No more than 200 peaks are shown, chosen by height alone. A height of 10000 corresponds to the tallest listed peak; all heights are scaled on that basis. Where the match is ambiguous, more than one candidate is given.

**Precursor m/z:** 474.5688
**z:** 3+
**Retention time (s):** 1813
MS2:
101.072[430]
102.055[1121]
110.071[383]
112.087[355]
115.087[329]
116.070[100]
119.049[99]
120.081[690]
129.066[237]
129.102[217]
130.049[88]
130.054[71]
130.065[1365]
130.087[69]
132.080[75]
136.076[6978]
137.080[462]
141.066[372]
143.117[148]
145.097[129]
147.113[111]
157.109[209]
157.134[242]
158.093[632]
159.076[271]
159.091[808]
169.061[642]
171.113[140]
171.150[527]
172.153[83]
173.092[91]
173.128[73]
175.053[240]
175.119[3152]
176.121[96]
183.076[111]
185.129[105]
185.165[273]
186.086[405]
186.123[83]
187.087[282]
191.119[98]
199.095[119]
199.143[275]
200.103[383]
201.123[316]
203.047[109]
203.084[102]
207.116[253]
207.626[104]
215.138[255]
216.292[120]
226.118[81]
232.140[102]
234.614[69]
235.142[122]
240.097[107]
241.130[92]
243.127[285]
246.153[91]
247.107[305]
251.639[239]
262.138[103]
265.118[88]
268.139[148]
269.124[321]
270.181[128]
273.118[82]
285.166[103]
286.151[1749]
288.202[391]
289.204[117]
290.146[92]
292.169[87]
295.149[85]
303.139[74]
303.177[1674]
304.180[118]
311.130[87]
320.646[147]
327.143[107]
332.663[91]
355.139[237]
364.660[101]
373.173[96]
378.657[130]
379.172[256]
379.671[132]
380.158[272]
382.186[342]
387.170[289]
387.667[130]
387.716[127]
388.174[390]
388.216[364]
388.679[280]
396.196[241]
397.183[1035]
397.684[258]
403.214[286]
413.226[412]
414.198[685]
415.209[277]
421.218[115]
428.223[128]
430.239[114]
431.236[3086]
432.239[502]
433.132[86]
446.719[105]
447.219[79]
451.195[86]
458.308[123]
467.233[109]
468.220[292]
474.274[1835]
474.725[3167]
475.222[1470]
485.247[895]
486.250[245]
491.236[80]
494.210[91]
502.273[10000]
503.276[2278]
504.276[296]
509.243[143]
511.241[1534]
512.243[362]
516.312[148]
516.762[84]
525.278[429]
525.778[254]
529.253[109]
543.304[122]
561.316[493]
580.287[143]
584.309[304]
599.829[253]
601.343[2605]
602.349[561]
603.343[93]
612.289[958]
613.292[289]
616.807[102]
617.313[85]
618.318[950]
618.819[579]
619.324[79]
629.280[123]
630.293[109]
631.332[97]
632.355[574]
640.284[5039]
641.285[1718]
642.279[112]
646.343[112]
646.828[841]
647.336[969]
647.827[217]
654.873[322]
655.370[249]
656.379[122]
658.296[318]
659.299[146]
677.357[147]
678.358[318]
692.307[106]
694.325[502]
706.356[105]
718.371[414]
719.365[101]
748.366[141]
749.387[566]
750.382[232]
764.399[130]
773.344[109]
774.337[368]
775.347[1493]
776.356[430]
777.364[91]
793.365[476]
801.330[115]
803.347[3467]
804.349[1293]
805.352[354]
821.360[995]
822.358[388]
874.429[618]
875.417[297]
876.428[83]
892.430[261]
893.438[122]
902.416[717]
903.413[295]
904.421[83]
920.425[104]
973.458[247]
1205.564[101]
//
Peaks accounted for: 175.119 (y1 +R), 303.177 (y2 +Q), 431.236 (y3 +Q), 502.273 (y4 +A), 251.639 (y4 2+), 601.343 (y5 +V), 764.399 (y6 +Y), 525.278 (y8 2+ +RE), 618.318 (y9 2+ +W), 646.828 (y10 2+ +G), 529.253 (b4), 658.296 (b5 +E), 821.360 (b6 +Y), 920.425 (b7 +V), 157.109 (y1-H2O), 158.093 (y1-NH3), 285.166 (y2-H2O), 286.151 (y2-NH3), 413.226 (y3-H2O), 485.247 (y4-NH3), 243.127 (y4-NH3 2+), 516.762 (y8-NH3 2+), 169.061 (b2-H2O), 355.139 (b3-H2O), 511.241 (b4-H2O), 640.284 (b5-H2O), 320.646 (b5-H2O 2+), 803.347 (b6-H2O), 902.416 (b7-H2O), 973.458 (b8-H2O), 102.055 (a1), 159.076 (a2), 793.365 (a6), 892.430 (a7), 143.117 (internal VA-CO), 171.113 (internal VA), 200.103 (internal AQ), 101.072 (immonium Q), 112.087 (immonium R-NH3), 136.076 (immonium Y), 159.091 (immonium W), 137.080 (immonium Y 13C), 176.121 (y1 13C), 304.180 (y2 13C), 432.239 (y3 13C), 486.250 (y4-NH3 13C), 503.276 (y4 13C), 504.276 (y4 13C2), 512.243 (b4-H2O 13C), 525.778 (y8 2+ 13C), 602.349 (y5 13C), 618.819 (y9 2+ 13C), 619.324 (y9 2+ 13C2), 641.285 (b5-H2O 13C), 647.336 (y10 2+ 13C), 659.299 (b5 13C), 804.349 (b6-H2O 13C), 805.352 (b6-H2O 13C2), 822.358 (b6 13C), 893.438 (a7 13C), 903.413 (b7-H2O 13C), 904.421 (b7-H2O 13C2)
Top candidate: EGWREYVAQQR (prob. 0.99)
Chemical formula: C62H92N20O19; Error: -0.1 ppm; Taxon: Frankia alni; Neutral mass: 1420.685 Da; Residues whose order the peaks leave open: none

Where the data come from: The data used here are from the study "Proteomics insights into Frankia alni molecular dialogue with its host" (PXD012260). Sample organism: Frankia alni ACN14a. Sample details: strain: ACN14a. The proteins underwent trypsin digestion. What were the spectra measured on? Q Exactive.